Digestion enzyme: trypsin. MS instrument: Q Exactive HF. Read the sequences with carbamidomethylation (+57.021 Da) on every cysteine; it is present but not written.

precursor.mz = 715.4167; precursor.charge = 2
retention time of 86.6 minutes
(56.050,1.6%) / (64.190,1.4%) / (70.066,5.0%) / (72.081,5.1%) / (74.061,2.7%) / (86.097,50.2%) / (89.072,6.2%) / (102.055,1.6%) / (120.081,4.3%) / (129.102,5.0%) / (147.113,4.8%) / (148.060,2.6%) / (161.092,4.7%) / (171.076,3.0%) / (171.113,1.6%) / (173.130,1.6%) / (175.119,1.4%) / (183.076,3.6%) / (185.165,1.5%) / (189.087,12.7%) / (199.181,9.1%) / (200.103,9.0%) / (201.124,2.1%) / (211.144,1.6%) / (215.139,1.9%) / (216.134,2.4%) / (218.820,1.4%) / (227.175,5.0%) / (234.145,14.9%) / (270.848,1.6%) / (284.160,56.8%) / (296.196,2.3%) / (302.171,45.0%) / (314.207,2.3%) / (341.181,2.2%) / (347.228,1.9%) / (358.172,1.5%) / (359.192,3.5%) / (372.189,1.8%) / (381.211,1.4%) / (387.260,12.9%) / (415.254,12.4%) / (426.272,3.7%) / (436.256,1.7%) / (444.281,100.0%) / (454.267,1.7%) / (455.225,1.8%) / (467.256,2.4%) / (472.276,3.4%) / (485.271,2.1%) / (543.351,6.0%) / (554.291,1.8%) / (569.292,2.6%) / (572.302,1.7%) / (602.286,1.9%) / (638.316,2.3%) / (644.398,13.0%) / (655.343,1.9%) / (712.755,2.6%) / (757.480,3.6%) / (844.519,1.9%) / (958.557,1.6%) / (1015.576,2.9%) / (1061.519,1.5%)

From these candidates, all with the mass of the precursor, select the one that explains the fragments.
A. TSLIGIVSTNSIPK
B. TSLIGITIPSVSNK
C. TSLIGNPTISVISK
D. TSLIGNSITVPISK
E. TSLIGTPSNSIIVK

Best fit: D
b and y ions matched in the spectrum: 8 for A, 7 for B, 10 for C, 14 for D and 7 for E.

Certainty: 0.99
Peak annotations: 70.066 is imm. P | 72.081 is imm. V | 74.061 is a1+ | 86.097 is imm. L/I | 129.102 is y1-H2O+ | 147.113 is y1+ | 161.092 is a2+ | 171.076 is b2-H2O+ | 171.113 is int. IG | 173.130 is int. SL-CO | 189.087 is b2+ | 199.181 is int. LI-CO | 201.124 is int. SL | 211.144 is int. PI | 215.139 is int. IT | 216.134 is y2-H2O+ | 227.175 is int. LI | 234.145 is y2+ | 284.160 is b3-H2O+ | 296.196 is int. SLI-H2O | 302.171 is b3+ | 314.207 is int. SLI | 347.228 is y3+ | 372.189 is int. IGNS | 387.260 is a4+ | 415.254 is b4+ | 426.272 is y4-H2O+ | 444.281 is y4+ | 454.267 is b5-H2O+ | 472.276 is b5+ | 543.351 is y5+ | 569.292 is b6-NH3+ | 644.398 is y6+ | 655.343 is b7-H2O+ | 757.480 is y7+ | 844.519 is y8+ | 958.557 is y9+ | 1015.576 is y10+